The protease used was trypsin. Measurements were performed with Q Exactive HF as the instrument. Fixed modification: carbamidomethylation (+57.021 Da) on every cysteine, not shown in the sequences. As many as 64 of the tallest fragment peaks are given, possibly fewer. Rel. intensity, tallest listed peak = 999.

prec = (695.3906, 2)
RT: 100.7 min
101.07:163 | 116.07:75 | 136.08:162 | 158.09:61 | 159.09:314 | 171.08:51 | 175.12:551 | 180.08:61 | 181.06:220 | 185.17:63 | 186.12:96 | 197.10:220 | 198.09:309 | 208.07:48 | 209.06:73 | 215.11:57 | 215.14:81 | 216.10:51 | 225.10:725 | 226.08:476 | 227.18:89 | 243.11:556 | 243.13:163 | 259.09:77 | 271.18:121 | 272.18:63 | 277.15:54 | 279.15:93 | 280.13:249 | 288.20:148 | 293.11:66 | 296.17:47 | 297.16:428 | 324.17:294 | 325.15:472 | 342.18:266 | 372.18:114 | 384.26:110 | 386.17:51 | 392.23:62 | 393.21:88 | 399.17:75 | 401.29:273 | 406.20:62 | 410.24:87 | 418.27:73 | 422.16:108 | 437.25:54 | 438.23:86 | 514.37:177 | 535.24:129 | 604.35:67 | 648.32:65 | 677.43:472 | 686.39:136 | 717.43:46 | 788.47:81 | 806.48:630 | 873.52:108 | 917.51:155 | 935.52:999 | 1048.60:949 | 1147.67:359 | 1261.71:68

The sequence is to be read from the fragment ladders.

The neutral mass of the precursor (m/z 695.3906, 2+) is 1388.767 Da.

y series read C-terminus first; origin at water plus a proton (19.018):
y1 175.12: +156.10 = R
y2 288.20: +113.08 = L/I
y3 401.29: +113.09 = L/I
y4 514.37: +113.08 = L/I
y5 677.43: +163.06 = Y
y6 806.48: +129.05 = E
y7 935.52: +129.04 = E
y8 1048.60: +113.08 = L/I
y9 1147.67: +99.07 = V
y10 1261.71: +114.04 = N
Last y ion to whole peptide (MH+): 128.06 = Q

b ladder (N-terminus first), start = proton (1.007):
b2 243.11: +242.10 = a gap consistent with N + Q
b3 342.18: +99.07 = V

Match = QNVLEEYILLR, mass (calc.) = 1388.766 Da. Note that the steps do not separate L from I.

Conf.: 99%
Peaks accounted for:
a1	101.07
immonium Y	136.08
y1-NH3	158.09
y1	175.12
a2	215.11
int(LE-CO)	215.14
b2-H2O	225.10
b2-NH3	226.08
int(IL)	227.18
b2	243.11
int(LE)	243.13
int(EE)	259.09
y2-NH3	271.18
int(YI)	277.15
y2	288.20
int(EY)	293.11
b3-H2O	324.17
b3-NH3	325.15
b3	342.18
int(LEE)	372.18
y3-NH3	384.26
y3	401.29
int(EYI)	406.20
int(EEY)	422.16
b4-H2O	437.25
b4-NH3	438.23
y4	514.37
int(LEEY)	535.24
y5	677.43
precursor-H2O(2+)	686.39
y6-H2O	788.47
y6	806.48
y7-H2O	917.51
y7	935.52
y8	1048.60
y9	1147.67
y10	1261.71